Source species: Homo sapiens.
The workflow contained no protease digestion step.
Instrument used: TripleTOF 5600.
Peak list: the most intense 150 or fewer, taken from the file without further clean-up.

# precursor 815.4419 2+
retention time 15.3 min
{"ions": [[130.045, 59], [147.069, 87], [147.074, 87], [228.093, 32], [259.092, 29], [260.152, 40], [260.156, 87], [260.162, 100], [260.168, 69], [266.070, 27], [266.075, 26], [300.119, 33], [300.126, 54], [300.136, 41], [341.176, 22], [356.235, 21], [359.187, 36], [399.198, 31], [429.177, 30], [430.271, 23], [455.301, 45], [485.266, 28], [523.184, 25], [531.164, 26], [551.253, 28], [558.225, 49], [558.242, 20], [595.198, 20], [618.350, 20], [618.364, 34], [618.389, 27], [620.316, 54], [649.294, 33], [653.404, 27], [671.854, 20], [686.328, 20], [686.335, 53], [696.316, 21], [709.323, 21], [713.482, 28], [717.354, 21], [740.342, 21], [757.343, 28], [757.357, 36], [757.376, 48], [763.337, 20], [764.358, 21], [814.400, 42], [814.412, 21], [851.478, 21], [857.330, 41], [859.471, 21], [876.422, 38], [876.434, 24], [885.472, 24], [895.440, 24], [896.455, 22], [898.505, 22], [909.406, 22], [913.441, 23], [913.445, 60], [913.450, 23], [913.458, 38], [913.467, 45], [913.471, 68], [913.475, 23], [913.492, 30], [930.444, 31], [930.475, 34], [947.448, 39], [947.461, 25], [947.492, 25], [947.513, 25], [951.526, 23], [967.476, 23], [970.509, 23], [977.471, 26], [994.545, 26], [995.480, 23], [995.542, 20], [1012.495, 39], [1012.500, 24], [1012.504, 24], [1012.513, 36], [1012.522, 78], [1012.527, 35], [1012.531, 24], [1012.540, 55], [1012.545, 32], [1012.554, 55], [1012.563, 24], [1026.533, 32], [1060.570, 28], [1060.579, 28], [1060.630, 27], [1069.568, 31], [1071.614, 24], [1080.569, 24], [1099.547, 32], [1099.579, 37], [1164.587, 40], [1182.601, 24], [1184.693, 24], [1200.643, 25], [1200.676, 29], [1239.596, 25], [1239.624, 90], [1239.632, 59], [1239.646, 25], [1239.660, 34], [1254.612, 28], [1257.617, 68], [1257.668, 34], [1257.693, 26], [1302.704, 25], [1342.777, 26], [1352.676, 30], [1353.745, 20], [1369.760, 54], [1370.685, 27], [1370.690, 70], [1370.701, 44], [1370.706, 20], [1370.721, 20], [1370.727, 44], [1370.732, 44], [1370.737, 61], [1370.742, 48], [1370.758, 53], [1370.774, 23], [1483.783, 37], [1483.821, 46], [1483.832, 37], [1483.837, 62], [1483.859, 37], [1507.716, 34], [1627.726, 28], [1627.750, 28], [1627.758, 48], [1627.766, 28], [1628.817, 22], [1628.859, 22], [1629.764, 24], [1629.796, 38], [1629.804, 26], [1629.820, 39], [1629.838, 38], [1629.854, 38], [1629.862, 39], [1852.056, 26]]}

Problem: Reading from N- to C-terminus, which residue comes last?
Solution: It is glutamine (Q).

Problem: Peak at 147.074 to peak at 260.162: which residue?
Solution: gap=113.088; residue=leucine or isoleucine (L/I); residue mass=113.084

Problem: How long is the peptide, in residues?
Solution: A total of 16 residues.

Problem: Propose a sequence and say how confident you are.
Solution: NGQEEKAGVVSTGLIQ
Estimated confidence: 99%

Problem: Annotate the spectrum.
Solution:
147.074 y1
260.162 y2
300.126 b3
356.235 int(KAGV)
429.177 b4
430.271 y4
558.225 b5
618.364 y6
620.316 b13-18^2
686.335 b6
740.342 b7-17
757.343 b7
895.440 b9-18
896.455 b9-18 13C
913.445 b9
995.480 b10-17
1012.513 b10
1099.547 b11
1182.601 b12-18
1184.693 y12-17
1239.596 b13-18
1257.617 b13
1352.676 b14-18
1370.690 b14
1483.783 b15
1629.854 prec